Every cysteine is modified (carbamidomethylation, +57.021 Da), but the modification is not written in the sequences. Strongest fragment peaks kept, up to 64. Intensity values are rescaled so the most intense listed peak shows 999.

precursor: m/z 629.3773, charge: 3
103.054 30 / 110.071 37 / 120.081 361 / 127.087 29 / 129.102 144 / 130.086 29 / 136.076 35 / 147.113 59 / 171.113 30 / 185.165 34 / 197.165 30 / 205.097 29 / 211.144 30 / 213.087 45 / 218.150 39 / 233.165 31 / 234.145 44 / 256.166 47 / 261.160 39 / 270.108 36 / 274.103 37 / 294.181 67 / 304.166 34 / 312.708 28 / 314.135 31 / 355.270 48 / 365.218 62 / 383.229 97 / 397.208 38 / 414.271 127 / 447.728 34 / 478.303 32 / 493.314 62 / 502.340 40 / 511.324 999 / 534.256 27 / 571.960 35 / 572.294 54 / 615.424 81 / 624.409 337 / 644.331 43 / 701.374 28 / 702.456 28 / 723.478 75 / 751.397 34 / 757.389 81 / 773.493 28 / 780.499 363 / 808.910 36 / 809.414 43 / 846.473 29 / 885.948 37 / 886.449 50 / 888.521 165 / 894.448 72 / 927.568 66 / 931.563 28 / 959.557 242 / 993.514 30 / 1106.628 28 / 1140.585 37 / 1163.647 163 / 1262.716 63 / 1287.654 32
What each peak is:
y1 +K	147.113
y2 +A	218.150
y4 +PV	414.271
y5 +P	511.324
y5++	256.166
y6 +L	624.409
y6++	312.708
y7 +V	723.478
y8 +G	780.499
y9 +F	927.568
b3 +KII	355.270
b4 +F	502.340
b5 +L	615.424
b6 +S	702.456
b7 +A	773.493
b8 +D	888.521
b9 +A	959.557
b10 +F	1106.628
b11 +G	1163.647
b12 +V	1262.716
y1-H2O	129.102
y1-NH3	130.086
a9	931.563
VA internal	171.113
FG internal	205.097
LP internal	211.144
IF-CO internal	233.165
IF internal	261.160
SAD internal	274.103
PPV internal	294.181
FGV internal	304.166
PPVA internal	365.218
immonium F	120.081
Shortlist:
1. KIIFLSADAFGVLPPVAK	confident, 99%
Modified residues: none | Precursor error: +1.3 ppm | Cleavages seen: 14 of 17 | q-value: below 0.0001 | Source protein: Phosphoenolpyruvate carboxykinase (ATP) (pckA, A0AA86AKD5) | Position in protein: 339-356 | Taxon: Sulfurospirillum multivorans | Neutral mass: 1885.110 Da

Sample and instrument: The study covers Sulfurospirillum multivorans and Sulfurospirillum cavolei NBRC 109482. Cells lysed by bead mill; crude extract run briefly into SDS gel, band excised, reduced, alkylated, trypsin digested, ZipTip desalted; nano-LC C18 90 min gradient, Orbitrap Fusion DDA with HCD. The sample: material: cells; extract: crude extract, short SDS gel cleanup. Digestion: trypsin. Instrument: Orbitrap Fusion, HCD.